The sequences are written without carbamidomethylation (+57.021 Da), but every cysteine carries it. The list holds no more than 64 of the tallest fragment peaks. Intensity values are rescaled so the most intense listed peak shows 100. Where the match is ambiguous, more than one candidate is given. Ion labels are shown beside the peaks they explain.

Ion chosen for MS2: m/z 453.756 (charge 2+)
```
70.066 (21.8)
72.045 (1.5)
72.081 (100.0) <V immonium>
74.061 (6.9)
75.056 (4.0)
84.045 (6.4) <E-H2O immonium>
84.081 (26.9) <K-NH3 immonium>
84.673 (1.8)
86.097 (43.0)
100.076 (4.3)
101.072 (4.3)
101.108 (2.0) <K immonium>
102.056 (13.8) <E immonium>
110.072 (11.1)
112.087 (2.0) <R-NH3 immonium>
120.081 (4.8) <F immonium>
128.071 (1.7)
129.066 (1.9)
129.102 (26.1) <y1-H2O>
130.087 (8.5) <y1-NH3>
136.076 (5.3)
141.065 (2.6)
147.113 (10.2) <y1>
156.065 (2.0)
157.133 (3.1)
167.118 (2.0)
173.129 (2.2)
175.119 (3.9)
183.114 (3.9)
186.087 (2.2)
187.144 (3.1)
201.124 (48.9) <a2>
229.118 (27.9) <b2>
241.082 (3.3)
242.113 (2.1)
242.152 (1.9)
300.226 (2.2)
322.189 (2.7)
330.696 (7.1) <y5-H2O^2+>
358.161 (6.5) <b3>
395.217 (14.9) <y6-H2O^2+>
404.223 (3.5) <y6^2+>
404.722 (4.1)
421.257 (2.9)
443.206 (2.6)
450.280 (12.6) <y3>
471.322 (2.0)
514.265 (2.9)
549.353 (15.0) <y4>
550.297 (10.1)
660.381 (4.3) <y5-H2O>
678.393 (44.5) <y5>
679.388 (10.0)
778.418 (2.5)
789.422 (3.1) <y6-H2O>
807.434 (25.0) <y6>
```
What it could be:
1) VEEVFRK [secure]
Elemental formula: C41H67N11O12; Monoisotopic mass: 905.4971 Da; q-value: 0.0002; Protein: GGGtGRT protein (ANACAC_01373, B0MCT1); Taxon: Anaerostipes caccae

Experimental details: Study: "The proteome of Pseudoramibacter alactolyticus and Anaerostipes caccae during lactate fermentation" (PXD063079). The study's record names Anaerostipes caccae and Pseudoramibacter alactolyticus. Sample details: material: cells; time: mid-exponential phase. The proteins were cleaved with trypsin. Run on Q Exactive, fragmented with HCD.